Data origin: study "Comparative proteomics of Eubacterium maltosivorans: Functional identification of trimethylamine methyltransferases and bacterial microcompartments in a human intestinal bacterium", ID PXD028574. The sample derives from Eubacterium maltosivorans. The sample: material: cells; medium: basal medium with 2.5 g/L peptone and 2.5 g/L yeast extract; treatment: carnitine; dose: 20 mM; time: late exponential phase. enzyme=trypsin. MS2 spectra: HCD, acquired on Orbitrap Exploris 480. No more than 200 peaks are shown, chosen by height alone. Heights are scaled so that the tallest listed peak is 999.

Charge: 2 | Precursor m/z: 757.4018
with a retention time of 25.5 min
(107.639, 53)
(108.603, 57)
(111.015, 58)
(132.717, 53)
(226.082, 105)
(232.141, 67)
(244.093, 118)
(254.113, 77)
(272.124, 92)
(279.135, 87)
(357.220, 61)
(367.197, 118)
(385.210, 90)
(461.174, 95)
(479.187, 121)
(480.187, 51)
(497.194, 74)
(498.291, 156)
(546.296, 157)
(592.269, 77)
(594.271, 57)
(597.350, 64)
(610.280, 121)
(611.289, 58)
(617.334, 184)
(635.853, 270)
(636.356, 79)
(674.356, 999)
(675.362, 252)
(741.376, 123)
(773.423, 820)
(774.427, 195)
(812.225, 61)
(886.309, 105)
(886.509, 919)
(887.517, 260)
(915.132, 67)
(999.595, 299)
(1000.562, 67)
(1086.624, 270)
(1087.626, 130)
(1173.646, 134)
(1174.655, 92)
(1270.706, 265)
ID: ENPSSILVGATNVGR - 99%
Mods: none | Elemental formula: C63H108N20O23 | Intensity explained: 83% | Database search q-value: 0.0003 | Protein: Electron transfer flavoprotein subunit alpha (CPZ25_002240, A0A4P9C4F4) | Observed mass: 1512.789 Da | Order taken from the database: E1-N2, T11-V13, G14-R15
Explained peaks: 674.356 = y7; 886.509 = y9; 773.423 = y8; 999.595 = y10; 635.853 = y13^2; 1086.624 = y11; 1270.706 = y13; 887.517 = y9 M+1; 675.362 = y7 M+1; 774.427 = y8 M+1; 617.334 = y6; 546.296 = y5; 498.291 = int. PSSIL; 1173.646 = y12; 1087.626 = y11 M+1; 741.376 = b7; 610.280 = b6-H2O; 244.093 = b2; 226.082 = b2-H2O; 272.124 = int. PSS; 1174.655 = y12 M+1; 385.210 = int. PSSI; 636.356 = y13^2 M+1; 254.113 = int. PSS-H2O; 497.194 = b5-H2O; 232.141 = y2